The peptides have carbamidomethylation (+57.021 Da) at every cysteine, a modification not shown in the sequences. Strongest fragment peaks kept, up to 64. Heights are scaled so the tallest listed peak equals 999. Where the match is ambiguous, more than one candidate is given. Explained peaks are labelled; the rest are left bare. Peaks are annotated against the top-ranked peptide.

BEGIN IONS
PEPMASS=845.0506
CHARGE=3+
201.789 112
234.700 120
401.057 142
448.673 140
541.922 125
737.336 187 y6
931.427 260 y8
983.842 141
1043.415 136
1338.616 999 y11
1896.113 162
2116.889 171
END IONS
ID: SLKDNDCKYAPYFGHAYCPAR
Confidence: low, 60%
Observed mass: 2532.130 Da

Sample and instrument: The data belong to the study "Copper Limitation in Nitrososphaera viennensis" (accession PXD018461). The sample was prepared from Nitrososphaera viennensis EN76. Conditions of this sample: strain: EN76; material: cells; treatment: copper limitation (TETA chelator); time: 13 days; extract: TRIzol protein extract. For digestion, trypsin was used. These spectra were measured on Q Exactive Plus. Processing: isotope clusters collapsed and converted to charge 1; other peaks left as measured.